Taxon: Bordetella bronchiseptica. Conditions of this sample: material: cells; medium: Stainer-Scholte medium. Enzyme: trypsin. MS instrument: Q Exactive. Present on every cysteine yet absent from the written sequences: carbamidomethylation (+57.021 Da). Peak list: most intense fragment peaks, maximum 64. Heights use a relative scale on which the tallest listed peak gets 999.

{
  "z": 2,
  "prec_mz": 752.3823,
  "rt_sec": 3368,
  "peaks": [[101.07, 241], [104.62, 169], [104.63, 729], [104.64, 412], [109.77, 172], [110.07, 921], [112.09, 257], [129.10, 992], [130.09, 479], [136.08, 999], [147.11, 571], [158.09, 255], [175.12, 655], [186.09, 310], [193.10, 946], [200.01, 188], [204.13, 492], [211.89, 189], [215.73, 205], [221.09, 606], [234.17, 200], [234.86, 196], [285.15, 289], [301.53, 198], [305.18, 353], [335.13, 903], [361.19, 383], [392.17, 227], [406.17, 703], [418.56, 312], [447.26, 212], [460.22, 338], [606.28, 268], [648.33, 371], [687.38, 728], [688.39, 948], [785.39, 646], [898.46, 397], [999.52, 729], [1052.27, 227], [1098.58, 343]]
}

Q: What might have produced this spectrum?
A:
1. GYNAVTIHNSAATGK - 99%

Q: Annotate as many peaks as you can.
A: H immonium = 110.07; y1-H2O = 129.10; y1-NH3 = 130.09; Y immonium = 136.08; y1 = 147.11; int NA-CO = 158.09; int NA = 186.09; a2 = 193.10; y2 = 204.13; b2 = 221.09; y3 = 305.18; b3 = 335.13; b4 = 406.17; y5 = 447.26; b6 = 606.28; y7 = 648.33; y8 = 785.39; y9 = 898.46; y10 = 999.52; y11 = 1098.58

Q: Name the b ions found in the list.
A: b2, b3, b4 and b6.

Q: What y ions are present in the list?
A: y1, y2, y3, y5, y7, y8, y9, y10 and y11.